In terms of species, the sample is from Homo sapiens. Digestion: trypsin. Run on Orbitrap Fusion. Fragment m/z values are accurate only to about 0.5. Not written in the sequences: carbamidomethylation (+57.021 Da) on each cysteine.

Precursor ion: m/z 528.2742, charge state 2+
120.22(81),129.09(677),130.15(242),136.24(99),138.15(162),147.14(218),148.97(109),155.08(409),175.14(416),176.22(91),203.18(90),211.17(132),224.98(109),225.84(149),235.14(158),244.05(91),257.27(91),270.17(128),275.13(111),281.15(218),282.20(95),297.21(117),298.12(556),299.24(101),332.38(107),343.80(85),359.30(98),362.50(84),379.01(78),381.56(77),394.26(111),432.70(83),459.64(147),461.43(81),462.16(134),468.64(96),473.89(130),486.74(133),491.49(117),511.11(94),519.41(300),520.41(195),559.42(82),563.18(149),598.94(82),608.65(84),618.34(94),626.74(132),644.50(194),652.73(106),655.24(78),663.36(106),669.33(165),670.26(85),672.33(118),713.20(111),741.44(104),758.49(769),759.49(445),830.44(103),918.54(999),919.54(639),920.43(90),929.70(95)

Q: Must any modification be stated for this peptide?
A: The answer is no.

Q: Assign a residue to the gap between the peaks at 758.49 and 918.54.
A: The observed gap, 160.05, agrees with the residue mass of cysteine (C) with carbamidomethylation, 160.03.

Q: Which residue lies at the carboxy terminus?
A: It is arginine (R).

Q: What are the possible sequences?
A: HCNSGLLVR
ID confidence: confident

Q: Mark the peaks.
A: y1 (175.14), a2 (270.17), b2 (298.12), b3-H2O (394.26), prec-H2O 2+ (519.41), y6 (644.50), b6 (669.33), b6 iso1 (670.26), y7-NH3 (741.44), y7 (758.49), y7 iso1 (759.49), y8 (918.54), y8 iso1 (919.54)

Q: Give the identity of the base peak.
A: The annotation at m/z 918.54 is y8, which stands for the last 8 residues (CNSGLLVR), charge 1+.

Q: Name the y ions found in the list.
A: y1, y6, y7 and y8.